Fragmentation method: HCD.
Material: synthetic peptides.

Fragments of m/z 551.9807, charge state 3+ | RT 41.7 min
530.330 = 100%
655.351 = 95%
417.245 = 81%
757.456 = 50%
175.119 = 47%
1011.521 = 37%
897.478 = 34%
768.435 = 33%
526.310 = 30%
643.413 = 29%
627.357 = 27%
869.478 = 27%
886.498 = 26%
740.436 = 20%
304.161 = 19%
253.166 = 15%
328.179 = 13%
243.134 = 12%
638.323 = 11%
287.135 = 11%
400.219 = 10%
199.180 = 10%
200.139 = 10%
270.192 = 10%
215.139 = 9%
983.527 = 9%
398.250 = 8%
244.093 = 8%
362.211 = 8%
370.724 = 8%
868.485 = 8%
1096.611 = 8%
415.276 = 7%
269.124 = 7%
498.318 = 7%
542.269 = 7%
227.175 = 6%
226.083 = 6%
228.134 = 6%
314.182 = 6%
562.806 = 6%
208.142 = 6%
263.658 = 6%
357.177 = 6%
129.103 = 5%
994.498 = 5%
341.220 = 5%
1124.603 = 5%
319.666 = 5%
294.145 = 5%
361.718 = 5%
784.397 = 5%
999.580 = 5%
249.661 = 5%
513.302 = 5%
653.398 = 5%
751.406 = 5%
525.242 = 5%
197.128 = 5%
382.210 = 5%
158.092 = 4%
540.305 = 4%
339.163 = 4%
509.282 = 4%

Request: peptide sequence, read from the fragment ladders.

The precursor ion (m/z 551.9807, charge 3+) has a neutral mass of 1652.920 Da.

Beginning at water plus a proton (19.018), read the y ions from the C-terminus:
y1 175.119: +156.101 = R
y2 304.161: +129.042 = E
y3 417.245: +113.084 = L/I
y4 530.330: +113.085 = L/I
y5 643.413: +113.083 = L/I
y6 757.456: +114.043 = N
y7 886.498: +129.042 = E
y8 999.580: +113.082 = L/I
Interval from the last y ion to the full peptide (MH+): 654.35 = a gap that this step does not resolve

In the b series, reading runs from the N-terminus and begins at a proton (1.007):
b2 270.192: +269.185 = possibly L/I + R (order not shown)
b3 398.250: +128.058 = Q
b4 526.310: +128.060 = Q
b5 655.351: +129.041 = E
b6 768.435: +113.084 = L/I
b7 897.478: +129.043 = E
b8 1011.521: +114.043 = N
b9 1124.603: +113.082 = L/I

What the steps support is <269.185>QQELENLLLER; they leave the rest open. Read L as L or I.

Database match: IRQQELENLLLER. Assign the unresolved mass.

The gap of 269.185 is IR, calculated 269.185.
Total: 1652.921 Da calculated, 1652.920 Da from the precursor.

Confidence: secure
Peak identities:
m/z 175.119: y1 +R
m/z 304.161: y2 +E
m/z 417.245: y3 +L
m/z 530.330: y4 +L
m/z 643.413: y5 +L
m/z 757.456: y6 +N
m/z 886.498: y7 +E
m/z 999.580: y8 +L
m/z 270.192: b2 +IR
m/z 398.250: b3 +Q
m/z 526.310: b4 +Q
m/z 263.658: b4²⁺
m/z 655.351: b5 +E
m/z 328.179: b5²⁺
m/z 768.435: b6 +L
m/z 897.478: b7 +E
m/z 1011.521: b8 +N
m/z 1124.603: b9 +L
m/z 562.806: b9²⁺
m/z 158.092: y1-NH3
m/z 287.135: y2-NH3
m/z 400.219: y3-NH3
m/z 513.302: y4-NH3
m/z 740.436: y6-NH3
m/z 868.485: y7-H2O
m/z 869.478: y7-NH3
m/z 253.166: b2-NH3
m/z 509.282: b4-NH3
m/z 638.323: b5-NH3
m/z 319.666: b5-NH3²⁺
m/z 751.406: b6-NH3
m/z 994.498: b8-NH3
m/z 498.318: a4
m/z 627.357: a5
m/z 983.527: a8
m/z 1096.611: a9
m/z 199.180: internal LL-CO
m/z 200.139: internal NL-CO
m/z 215.139: internal EL-CO
m/z 226.083: internal EN-H2O
m/z 227.175: internal LL
m/z 228.134: internal NL
m/z 243.134: internal EL
m/z 244.093: internal EN
m/z 339.163: internal LEN-H2O
m/z 341.220: internal NLL
m/z 357.177: internal LEN
m/z 542.269: internal RQQE